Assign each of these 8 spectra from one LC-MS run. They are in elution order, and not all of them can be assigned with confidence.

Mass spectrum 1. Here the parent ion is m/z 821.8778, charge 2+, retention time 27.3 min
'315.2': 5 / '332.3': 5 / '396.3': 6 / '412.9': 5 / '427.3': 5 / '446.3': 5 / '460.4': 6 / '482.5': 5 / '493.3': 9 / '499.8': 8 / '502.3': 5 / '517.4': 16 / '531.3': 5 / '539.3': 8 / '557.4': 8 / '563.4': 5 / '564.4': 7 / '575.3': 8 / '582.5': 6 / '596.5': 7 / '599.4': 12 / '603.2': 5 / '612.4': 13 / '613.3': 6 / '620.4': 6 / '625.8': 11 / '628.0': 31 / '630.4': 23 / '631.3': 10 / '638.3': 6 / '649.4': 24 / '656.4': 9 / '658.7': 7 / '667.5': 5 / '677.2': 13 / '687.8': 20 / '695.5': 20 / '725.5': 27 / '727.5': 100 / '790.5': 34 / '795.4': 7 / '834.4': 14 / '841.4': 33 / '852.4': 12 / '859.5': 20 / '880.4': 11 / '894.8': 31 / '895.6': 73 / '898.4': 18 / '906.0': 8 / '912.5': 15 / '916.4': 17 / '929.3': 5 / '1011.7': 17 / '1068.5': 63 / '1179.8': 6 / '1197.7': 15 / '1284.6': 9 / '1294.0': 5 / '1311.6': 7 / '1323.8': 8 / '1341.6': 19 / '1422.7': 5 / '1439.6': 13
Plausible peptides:
- GP(ox)MGSEGVQGPP(ox)GQQGK 40%
- GPM(ox)GSEGVQGPP(ox)GQQGK 35%
Same sequence; the site is what is uncertain.
Measured neutral mass: 1641.741 Da
Fragment assignments (best match):
'315.2': 5 [y3-NH3] / '332.3': 5 [y3] / '396.3': 6 [unassigned] / '412.9': 5 [unassigned] / '427.3': 5 [unassigned] / '446.3': 5 [b5] / '460.4': 6 [y4] / '482.5': 5 [unassigned] / '493.3': 9 [unassigned] / '499.8': 8 [unassigned] / '502.3': 5 [unassigned] / '517.4': 16 [y5] / '531.3': 5 [unassigned] / '539.3': 8 [unassigned] / '557.4': 8 [b6-H2O] / '563.4': 5 [unassigned] / '564.4': 7 [unassigned] / '575.3': 8 [b6] / '582.5': 6 [unassigned] / '596.5': 7 [unassigned] / '599.4': 12 [y12++] / '603.2': 5 [unassigned] / '612.4': 13 [y6-H2O] / '613.3': 6 [unassigned] / '620.4': 6 [unassigned] / '625.8': 11 [unassigned] / '628.0': 31 [unassigned] / '630.4': 23 [y6] / '631.3': 10 [y6 iso1] / '638.3': 6 [unassigned] / '649.4': 24 [unassigned] / '656.4': 9 [unassigned] / '658.7': 7 [unassigned] / '667.5': 5 [unassigned] / '677.2': 13 [unassigned] / '687.8': 20 [unassigned] / '695.5': 20 [unassigned] / '725.5': 27 [unassigned] / '727.5': 100 [y7] / '790.5': 34 [unassigned] / '795.4': 7 [unassigned] / '834.4': 14 [unassigned] / '841.4': 33 [b9-H2O] / '852.4': 12 [unassigned] / '859.5': 20 [b9] / '880.4': 11 [unassigned] / '894.8': 31 [unassigned] / '895.6': 73 [y9-NH3] / '898.4': 18 [b10-H2O] / '906.0': 8 [unassigned] / '912.5': 15 [y9] / '916.4': 17 [b10] / '929.3': 5 [unassigned] / '1011.7': 17 [y10] / '1068.5': 63 [y11] / '1179.8': 6 [y12-H2O] / '1197.7': 15 [y12] / '1284.6': 9 [y13] / '1294.0': 5 [unassigned] / '1311.6': 7 [b14] / '1323.8': 8 [y14-H2O] / '1341.6': 19 [y14] / '1422.7': 5 [b15-NH3] / '1439.6': 13 [b15]

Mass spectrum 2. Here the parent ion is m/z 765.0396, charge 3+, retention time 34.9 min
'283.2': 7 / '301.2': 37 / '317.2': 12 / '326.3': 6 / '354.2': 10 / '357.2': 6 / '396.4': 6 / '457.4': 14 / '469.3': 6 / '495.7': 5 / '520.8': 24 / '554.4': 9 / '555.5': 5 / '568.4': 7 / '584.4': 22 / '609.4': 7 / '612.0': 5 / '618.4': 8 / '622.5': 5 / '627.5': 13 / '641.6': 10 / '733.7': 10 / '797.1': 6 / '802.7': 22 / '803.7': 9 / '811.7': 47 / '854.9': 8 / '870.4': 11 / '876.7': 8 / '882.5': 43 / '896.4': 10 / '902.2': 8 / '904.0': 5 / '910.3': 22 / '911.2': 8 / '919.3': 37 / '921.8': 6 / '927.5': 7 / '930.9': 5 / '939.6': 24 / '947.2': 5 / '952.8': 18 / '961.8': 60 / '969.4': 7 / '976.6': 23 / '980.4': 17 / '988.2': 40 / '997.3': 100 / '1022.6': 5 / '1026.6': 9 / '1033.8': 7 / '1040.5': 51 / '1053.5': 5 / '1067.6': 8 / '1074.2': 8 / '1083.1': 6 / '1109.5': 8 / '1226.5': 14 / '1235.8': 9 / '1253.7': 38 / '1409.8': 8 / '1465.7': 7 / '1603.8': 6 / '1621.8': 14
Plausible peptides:
- GGLGSP(ox)GPKGDKGEP(ox)GGP(ox)GADGVPGK 70%
Measured neutral mass: 2292.097 Da
Fragment assignments:
'283.2': 7 [y3-H2O] / '301.2': 37 [y3] / '317.2': 12 [unassigned] / '326.3': 6 [unassigned] / '354.2': 10 [b5-H2O] / '357.2': 6 [unassigned] / '396.4': 6 [unassigned] / '457.4': 14 [y5] / '469.3': 6 [unassigned] / '495.7': 5 [unassigned] / '520.8': 24 [y12++] / '554.4': 9 [unassigned] / '555.5': 5 [unassigned] / '568.4': 7 [unassigned] / '584.4': 22 [unassigned] / '609.4': 7 [unassigned] / '612.0': 5 [unassigned] / '618.4': 8 [b14-H2O++] / '622.5': 5 [unassigned] / '627.5': 13 [b14++] / '641.6': 10 [y21+++] / '733.7': 10 [unassigned] / '797.1': 6 [unassigned] / '802.7': 22 [unassigned] / '803.7': 9 [unassigned] / '811.7': 47 [unassigned] / '854.9': 8 [unassigned] / '870.4': 11 [y10] / '876.7': 8 [y19++] / '882.5': 43 [unassigned] / '896.4': 10 [unassigned] / '902.2': 8 [unassigned] / '904.0': 5 [unassigned] / '910.3': 22 [unassigned] / '911.2': 8 [unassigned] / '919.3': 37 [b21++] / '921.8': 6 [unassigned] / '927.5': 7 [y11] / '930.9': 5 [unassigned] / '939.6': 24 [b11] / '947.2': 5 [unassigned] / '952.8': 18 [unassigned] / '961.8': 60 [y21++] / '969.4': 7 [unassigned] / '976.6': 23 [unassigned] / '980.4': 17 [unassigned] / '988.2': 40 [b23-H2O++] / '997.3': 100 [b23++] / '1022.6': 5 [y12-H2O] / '1026.6': 9 [unassigned] / '1033.8': 7 [unassigned] / '1040.5': 51 [y12] / '1053.5': 5 [unassigned] / '1067.6': 8 [b12] / '1074.2': 8 [b25++] / '1083.1': 6 [unassigned] / '1109.5': 8 [y25-H2O++] / '1226.5': 14 [y14] / '1235.8': 9 [unassigned] / '1253.7': 38 [b14] / '1409.8': 8 [unassigned] / '1465.7': 7 [unassigned] / '1603.8': 6 [unassigned] / '1621.8': 14 [unassigned]

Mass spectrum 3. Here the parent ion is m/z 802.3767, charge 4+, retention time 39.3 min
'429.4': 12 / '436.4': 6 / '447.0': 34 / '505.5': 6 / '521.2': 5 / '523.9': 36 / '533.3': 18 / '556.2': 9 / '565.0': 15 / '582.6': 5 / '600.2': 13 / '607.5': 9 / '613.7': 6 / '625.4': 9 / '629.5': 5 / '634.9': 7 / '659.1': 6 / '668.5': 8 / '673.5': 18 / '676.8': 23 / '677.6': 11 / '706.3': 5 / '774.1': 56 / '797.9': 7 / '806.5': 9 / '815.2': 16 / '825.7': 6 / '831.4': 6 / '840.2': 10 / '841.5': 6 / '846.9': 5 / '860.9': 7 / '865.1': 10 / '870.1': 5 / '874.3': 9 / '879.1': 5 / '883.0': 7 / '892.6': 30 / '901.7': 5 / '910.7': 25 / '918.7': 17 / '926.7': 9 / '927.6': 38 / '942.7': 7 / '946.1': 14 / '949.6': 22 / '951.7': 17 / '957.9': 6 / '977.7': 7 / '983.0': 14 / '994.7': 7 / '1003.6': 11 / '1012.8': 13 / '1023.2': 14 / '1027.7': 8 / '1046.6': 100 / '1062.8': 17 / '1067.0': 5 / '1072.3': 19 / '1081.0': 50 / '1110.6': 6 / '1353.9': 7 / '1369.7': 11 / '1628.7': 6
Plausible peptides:
- DGSP(ox)GGKGDRGENGSPGAP(ox)GAP(ox)GHPGPP(ox)GPVGPAGK 20%
- DGSP(ox)GGKGDRGENGSP(ox)GAPGAP(ox)GHPGPP(ox)GPVGPAGK 15%
Same sequence; the site is what is uncertain.
Measured neutral mass: 3205.478 Da
Fragment assignments (best match):
'429.4': 12 [y5] / '436.4': 6 [unassigned] / '447.0': 34 [y10++] / '505.5': 6 [unassigned] / '521.2': 5 [unassigned] / '523.9': 36 [y12++] / '533.3': 18 [unassigned] / '556.2': 9 [y19+++] / '565.0': 15 [unassigned] / '582.6': 5 [unassigned] / '600.2': 13 [unassigned] / '607.5': 9 [y7-H2O or y21+++] / '613.7': 6 [unassigned] / '625.4': 9 [y7] / '629.5': 5 [unassigned] / '634.9': 7 [unassigned] / '659.1': 6 [unassigned] / '668.5': 8 [unassigned] / '673.5': 18 [unassigned] / '676.8': 23 [unassigned] / '677.6': 11 [unassigned] / '706.3': 5 [unassigned] / '774.1': 56 [unassigned] / '797.9': 7 [unassigned] / '806.5': 9 [unassigned] / '815.2': 16 [unassigned] / '825.7': 6 [unassigned] / '831.4': 6 [unassigned] / '840.2': 10 [unassigned] / '841.5': 6 [unassigned] / '846.9': 5 [unassigned] / '860.9': 7 [unassigned] / '865.1': 10 [y29+++] / '870.1': 5 [unassigned] / '874.3': 9 [unassigned] / '879.1': 5 [unassigned] / '883.0': 7 [b20-H2O++] / '892.6': 30 [y10] / '901.7': 5 [unassigned] / '910.7': 25 [y21++] / '918.7': 17 [b21-H2O++] / '926.7': 9 [unassigned] / '927.6': 38 [b21++] / '942.7': 7 [unassigned] / '946.1': 14 [unassigned] / '949.6': 22 [y11] / '951.7': 17 [unassigned] / '957.9': 6 [unassigned] / '977.7': 7 [unassigned] / '983.0': 14 [unassigned] / '994.7': 7 [unassigned] / '1003.6': 11 [b23-H2O++] / '1012.8': 13 [b23++] / '1023.2': 14 [unassigned] / '1027.7': 8 [unassigned] / '1046.6': 100 [y12] / '1062.8': 17 [unassigned] / '1067.0': 5 [unassigned] / '1072.3': 19 [b24-H2O++] / '1081.0': 50 [b24++] / '1110.6': 6 [unassigned] / '1353.9': 7 [y15] / '1369.7': 11 [b15-H2O] / '1628.7': 6 [unassigned]

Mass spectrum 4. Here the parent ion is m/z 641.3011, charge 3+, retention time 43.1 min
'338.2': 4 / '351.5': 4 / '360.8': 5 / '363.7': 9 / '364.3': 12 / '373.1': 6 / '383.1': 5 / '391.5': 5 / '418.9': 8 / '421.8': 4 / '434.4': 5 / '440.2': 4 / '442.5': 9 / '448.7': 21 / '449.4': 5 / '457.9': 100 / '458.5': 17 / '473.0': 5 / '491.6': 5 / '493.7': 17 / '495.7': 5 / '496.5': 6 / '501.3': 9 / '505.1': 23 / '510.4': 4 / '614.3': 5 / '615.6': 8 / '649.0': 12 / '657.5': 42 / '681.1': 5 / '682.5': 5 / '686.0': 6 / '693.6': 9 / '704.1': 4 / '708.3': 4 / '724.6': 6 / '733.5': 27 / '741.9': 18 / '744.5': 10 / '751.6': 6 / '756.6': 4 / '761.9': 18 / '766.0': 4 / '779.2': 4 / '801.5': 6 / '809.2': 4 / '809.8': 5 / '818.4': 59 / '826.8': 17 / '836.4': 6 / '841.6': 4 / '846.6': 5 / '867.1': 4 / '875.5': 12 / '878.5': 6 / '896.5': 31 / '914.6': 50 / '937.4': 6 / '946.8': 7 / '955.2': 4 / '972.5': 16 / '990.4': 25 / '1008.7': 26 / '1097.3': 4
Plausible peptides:
- DGPP(ox)GPAGNTGAP(ox)GSP(ox)GVSGPK 70%
Measured neutral mass: 1920.881 Da
Fragment assignments:
'338.2': 4 [unassigned] / '351.5': 4 [unassigned] / '360.8': 5 [unassigned] / '363.7': 9 [unassigned] / '364.3': 12 [unassigned] / '373.1': 6 [unassigned] / '383.1': 5 [unassigned] / '391.5': 5 [unassigned] / '418.9': 8 [unassigned] / '421.8': 4 [unassigned] / '434.4': 5 [unassigned] / '440.2': 4 [b5] / '442.5': 9 [unassigned] / '448.7': 21 [unassigned] / '449.4': 5 [unassigned] / '457.9': 100 [y10++] / '458.5': 17 [unassigned] / '473.0': 5 [unassigned] / '491.6': 5 [unassigned] / '493.7': 17 [y11++] / '495.7': 5 [unassigned] / '496.5': 6 [unassigned] / '501.3': 9 [unassigned] / '505.1': 23 [b12++] / '510.4': 4 [unassigned] / '614.3': 5 [unassigned] / '615.6': 8 [unassigned] / '649.0': 12 [y15-H2O++] / '657.5': 42 [y7] / '681.1': 5 [unassigned] / '682.5': 5 [unassigned] / '686.0': 6 [unassigned] / '693.6': 9 [y16++] / '704.1': 4 [unassigned] / '708.3': 4 [unassigned] / '724.6': 6 [unassigned] / '733.5': 27 [unassigned] / '741.9': 18 [y17++] / '744.5': 10 [y8] / '751.6': 6 [unassigned] / '756.6': 4 [unassigned] / '761.9': 18 [unassigned] / '766.0': 4 [unassigned] / '779.2': 4 [unassigned] / '801.5': 6 [y9] / '809.2': 4 [unassigned] / '809.8': 5 [unassigned] / '818.4': 59 [unassigned] / '826.8': 17 [y19++] / '836.4': 6 [unassigned] / '841.6': 4 [unassigned] / '846.6': 5 [unassigned] / '867.1': 4 [unassigned] / '875.5': 12 [y20++] / '878.5': 6 [unassigned] / '896.5': 31 [unassigned] / '914.6': 50 [y10] / '937.4': 6 [b11] / '946.8': 7 [unassigned] / '955.2': 4 [unassigned] / '972.5': 16 [unassigned] / '990.4': 25 [unassigned] / '1008.7': 26 [b12] / '1097.3': 4 [unassigned]

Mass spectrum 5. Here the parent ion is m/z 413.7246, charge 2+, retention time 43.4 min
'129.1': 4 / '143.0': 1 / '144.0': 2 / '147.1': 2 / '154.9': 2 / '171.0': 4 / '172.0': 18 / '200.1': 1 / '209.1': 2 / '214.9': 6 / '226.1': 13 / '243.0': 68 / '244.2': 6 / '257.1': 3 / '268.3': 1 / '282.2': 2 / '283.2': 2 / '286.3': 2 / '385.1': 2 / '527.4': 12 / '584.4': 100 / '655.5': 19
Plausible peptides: no reliable match
Measured neutral mass: 825.435 Da

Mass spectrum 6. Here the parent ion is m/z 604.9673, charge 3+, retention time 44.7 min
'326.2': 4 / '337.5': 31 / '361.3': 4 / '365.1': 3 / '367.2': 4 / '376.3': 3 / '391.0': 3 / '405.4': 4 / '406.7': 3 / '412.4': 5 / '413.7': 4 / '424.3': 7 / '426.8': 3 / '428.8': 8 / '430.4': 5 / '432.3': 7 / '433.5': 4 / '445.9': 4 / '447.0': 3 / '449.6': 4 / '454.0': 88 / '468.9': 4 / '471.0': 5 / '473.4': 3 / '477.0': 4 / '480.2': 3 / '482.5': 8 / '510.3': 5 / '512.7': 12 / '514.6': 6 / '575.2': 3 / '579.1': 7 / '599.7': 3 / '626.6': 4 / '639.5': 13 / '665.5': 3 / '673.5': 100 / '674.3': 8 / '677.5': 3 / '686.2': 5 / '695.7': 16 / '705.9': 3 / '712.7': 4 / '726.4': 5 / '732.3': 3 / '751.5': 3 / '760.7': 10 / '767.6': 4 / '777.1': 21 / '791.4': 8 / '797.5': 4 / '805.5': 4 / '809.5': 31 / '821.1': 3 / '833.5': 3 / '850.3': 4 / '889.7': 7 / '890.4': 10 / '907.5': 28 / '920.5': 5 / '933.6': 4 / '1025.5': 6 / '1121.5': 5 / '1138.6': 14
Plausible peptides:
- VGPP(ox)GPSGNAGPP(ox)GPP(ox)GPAGK 30%
Measured neutral mass: 1811.880 Da
Fragment assignments:
'326.2': 4 [unassigned] / '337.5': 31 [unassigned] / '361.3': 4 [unassigned] / '365.1': 3 [unassigned] / '367.2': 4 [b4] / '376.3': 3 [unassigned] / '391.0': 3 [unassigned] / '405.4': 4 [unassigned] / '406.7': 3 [unassigned] / '412.4': 5 [unassigned] / '413.7': 4 [unassigned] / '424.3': 7 [b5] / '426.8': 3 [unassigned] / '428.8': 8 [unassigned] / '430.4': 5 [unassigned] / '432.3': 7 [unassigned] / '433.5': 4 [unassigned] / '445.9': 4 [unassigned] / '447.0': 3 [unassigned] / '449.6': 4 [unassigned] / '454.0': 88 [y10++] / '468.9': 4 [unassigned] / '471.0': 5 [unassigned] / '473.4': 3 [unassigned] / '477.0': 4 [unassigned] / '480.2': 3 [unassigned] / '482.5': 8 [y11++] / '510.3': 5 [unassigned] / '512.7': 12 [unassigned] / '514.6': 6 [unassigned] / '575.2': 3 [unassigned] / '579.1': 7 [unassigned] / '599.7': 3 [unassigned] / '626.6': 4 [unassigned] / '639.5': 13 [y7] / '665.5': 3 [b8] / '673.5': 100 [unassigned] / '674.3': 8 [unassigned] / '677.5': 3 [unassigned] / '686.2': 5 [unassigned] / '695.7': 16 [y16++] / '705.9': 3 [unassigned] / '712.7': 4 [unassigned] / '726.4': 5 [unassigned] / '732.3': 3 [unassigned] / '751.5': 3 [unassigned] / '760.7': 10 [unassigned] / '767.6': 4 [unassigned] / '777.1': 21 [unassigned] / '791.4': 8 [y9-H2O] / '797.5': 4 [unassigned] / '805.5': 4 [unassigned] / '809.5': 31 [y9] / '821.1': 3 [unassigned] / '833.5': 3 [unassigned] / '850.3': 4 [unassigned] / '889.7': 7 [unassigned] / '890.4': 10 [unassigned] / '907.5': 28 [b11] / '920.5': 5 [unassigned] / '933.6': 4 [unassigned] / '1025.5': 6 [unassigned] / '1121.5': 5 [unassigned] / '1138.6': 14 [unassigned]

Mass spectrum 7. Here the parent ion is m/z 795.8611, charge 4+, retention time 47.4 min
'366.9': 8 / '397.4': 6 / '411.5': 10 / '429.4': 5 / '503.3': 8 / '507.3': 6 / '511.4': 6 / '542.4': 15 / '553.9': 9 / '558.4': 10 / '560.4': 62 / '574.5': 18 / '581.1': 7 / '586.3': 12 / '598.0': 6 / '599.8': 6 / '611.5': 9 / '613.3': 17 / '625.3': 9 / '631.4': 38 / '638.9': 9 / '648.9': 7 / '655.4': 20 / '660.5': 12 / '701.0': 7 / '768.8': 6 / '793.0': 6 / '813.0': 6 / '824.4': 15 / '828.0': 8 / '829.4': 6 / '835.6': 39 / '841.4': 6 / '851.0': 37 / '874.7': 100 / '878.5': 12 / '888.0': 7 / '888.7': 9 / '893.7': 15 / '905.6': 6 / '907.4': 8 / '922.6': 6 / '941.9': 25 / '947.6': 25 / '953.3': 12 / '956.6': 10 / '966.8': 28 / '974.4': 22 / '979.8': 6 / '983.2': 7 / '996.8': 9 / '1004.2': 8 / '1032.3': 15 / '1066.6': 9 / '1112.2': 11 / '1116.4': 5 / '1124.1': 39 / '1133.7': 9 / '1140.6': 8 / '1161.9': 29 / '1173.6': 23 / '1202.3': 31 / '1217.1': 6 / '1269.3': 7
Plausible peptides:
- GPEGPP(ox)GKP(ox)GEDGEP(ox)GRNGNP(ox)GEVGFAGSP(ox)GAR 30%
Measured neutral mass: 3179.415 Da
Fragment assignments:
'366.9': 8 [unassigned] / '397.4': 6 [unassigned] / '411.5': 10 [unassigned] / '429.4': 5 [unassigned] / '503.3': 8 [y5] / '507.3': 6 [unassigned] / '511.4': 6 [unassigned] / '542.4': 15 [y6-H2O] / '553.9': 9 [unassigned] / '558.4': 10 [unassigned] / '560.4': 62 [y6] / '574.5': 18 [unassigned] / '581.1': 7 [unassigned] / '586.3': 12 [unassigned] / '598.0': 6 [unassigned] / '599.8': 6 [unassigned] / '611.5': 9 [unassigned] / '613.3': 17 [y7-H2O] / '625.3': 9 [unassigned] / '631.4': 38 [y7] / '638.9': 9 [unassigned] / '648.9': 7 [unassigned] / '655.4': 20 [unassigned] / '660.5': 12 [unassigned] / '701.0': 7 [unassigned] / '768.8': 6 [unassigned] / '793.0': 6 [unassigned] / '813.0': 6 [unassigned] / '824.4': 15 [unassigned] / '828.0': 8 [unassigned] / '829.4': 6 [unassigned] / '835.6': 39 [y9] / '841.4': 6 [unassigned] / '851.0': 37 [b26+++] / '874.7': 100 [b27+++] / '878.5': 12 [a10] / '888.0': 7 [unassigned] / '888.7': 9 [unassigned] / '893.7': 15 [b28+++] / '905.6': 6 [unassigned] / '907.4': 8 [unassigned] / '922.6': 6 [unassigned] / '941.9': 25 [unassigned] / '947.6': 25 [y29+++] / '953.3': 12 [unassigned] / '956.6': 10 [unassigned] / '966.8': 28 [y30+++] / '974.4': 22 [b20++] / '979.8': 6 [unassigned] / '983.2': 7 [unassigned] / '996.8': 9 [unassigned] / '1004.2': 8 [unassigned] / '1032.3': 15 [unassigned] / '1066.6': 9 [unassigned] / '1112.2': 11 [unassigned] / '1116.4': 5 [unassigned] / '1124.1': 39 [b23++] / '1133.7': 9 [unassigned] / '1140.6': 8 [unassigned] / '1161.9': 29 [unassigned] / '1173.6': 23 [b24++] / '1202.3': 31 [b25++] / '1217.1': 6 [unassigned] / '1269.3': 7 [unassigned]

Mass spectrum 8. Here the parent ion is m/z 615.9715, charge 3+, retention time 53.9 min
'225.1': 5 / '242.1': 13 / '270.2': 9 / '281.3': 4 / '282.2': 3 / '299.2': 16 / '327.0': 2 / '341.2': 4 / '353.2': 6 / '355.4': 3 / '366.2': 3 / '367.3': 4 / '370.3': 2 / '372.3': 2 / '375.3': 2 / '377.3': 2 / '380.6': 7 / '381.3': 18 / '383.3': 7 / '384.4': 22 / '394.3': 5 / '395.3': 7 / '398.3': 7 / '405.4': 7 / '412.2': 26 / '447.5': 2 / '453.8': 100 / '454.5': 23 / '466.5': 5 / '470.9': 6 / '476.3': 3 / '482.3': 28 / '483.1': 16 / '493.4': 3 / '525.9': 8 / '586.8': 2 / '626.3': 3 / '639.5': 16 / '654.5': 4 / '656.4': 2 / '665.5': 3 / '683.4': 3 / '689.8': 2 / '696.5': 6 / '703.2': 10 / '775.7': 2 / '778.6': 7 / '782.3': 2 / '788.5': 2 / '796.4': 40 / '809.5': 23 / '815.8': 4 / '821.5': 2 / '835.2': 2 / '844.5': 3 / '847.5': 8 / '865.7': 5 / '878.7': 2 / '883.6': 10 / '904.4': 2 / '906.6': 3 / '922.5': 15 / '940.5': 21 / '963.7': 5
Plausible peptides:
- TGP(ox)P(ox)GPSGISGPP(ox)GPP(ox)GPAGK 50%
- TGPP(ox)GP(ox)SGISGPP(ox)GPP(ox)GPAGK 15%
Same sequence; the site is what is uncertain.
Measured neutral mass: 1844.893 Da
Fragment assignments (best match):
'225.1': 5 [unassigned] / '242.1': 13 [unassigned] / '270.2': 9 [b6++] / '281.3': 4 [unassigned] / '282.2': 3 [unassigned] / '299.2': 16 [unassigned] / '327.0': 2 [unassigned] / '341.2': 4 [unassigned] / '353.2': 6 [unassigned] / '355.4': 3 [unassigned] / '366.2': 3 [unassigned] / '367.3': 4 [b4-H2O] / '370.3': 2 [unassigned] / '372.3': 2 [y4] / '375.3': 2 [unassigned] / '377.3': 2 [unassigned] / '380.6': 7 [unassigned] / '381.3': 18 [unassigned] / '383.3': 7 [unassigned] / '384.4': 22 [unassigned] / '394.3': 5 [unassigned] / '395.3': 7 [unassigned] / '398.3': 7 [unassigned] / '405.4': 7 [unassigned] / '412.2': 26 [y5-NH3] / '447.5': 2 [unassigned] / '453.8': 100 [y10++] / '454.5': 23 [unassigned] / '466.5': 5 [unassigned] / '470.9': 6 [b11++] / '476.3': 3 [unassigned] / '482.3': 28 [y11++] / '483.1': 16 [unassigned] / '493.4': 3 [unassigned] / '525.9': 8 [y12++] / '586.8': 2 [unassigned] / '626.3': 3 [b7] / '639.5': 16 [y7] / '654.5': 4 [y15++] / '656.4': 2 [unassigned] / '665.5': 3 [unassigned] / '683.4': 3 [b8] / '689.8': 2 [unassigned] / '696.5': 6 [y8] / '703.2': 10 [y16++] / '775.7': 2 [unassigned] / '778.6': 7 [unassigned] / '782.3': 2 [unassigned] / '788.5': 2 [unassigned] / '796.4': 40 [b9] / '809.5': 23 [y9] / '815.8': 4 [unassigned] / '821.5': 2 [unassigned] / '835.2': 2 [unassigned] / '844.5': 3 [y19++] / '847.5': 8 [unassigned] / '865.7': 5 [unassigned] / '878.7': 2 [unassigned] / '883.6': 10 [b10] / '904.4': 2 [unassigned] / '906.6': 3 [y10] / '922.5': 15 [b11-H2O] / '940.5': 21 [b11] / '963.7': 5 [y11]

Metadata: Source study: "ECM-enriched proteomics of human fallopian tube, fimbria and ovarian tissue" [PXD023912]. Sample source (organism): Homo sapiens. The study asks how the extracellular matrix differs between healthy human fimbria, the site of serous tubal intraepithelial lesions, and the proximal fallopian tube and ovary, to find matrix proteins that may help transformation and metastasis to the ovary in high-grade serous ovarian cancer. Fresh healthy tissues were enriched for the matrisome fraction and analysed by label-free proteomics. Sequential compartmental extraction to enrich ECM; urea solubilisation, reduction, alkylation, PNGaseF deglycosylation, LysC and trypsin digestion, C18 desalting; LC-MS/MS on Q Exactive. Sample conditions: material: fallopian tube (proximal); clinical group: healthy; extract: ECM-enriched fraction. Enzyme: trypsin. Instrument for these spectra: Q Exactive. Low-resolution MS/MS; allow 0.5 m/z on fragment masses.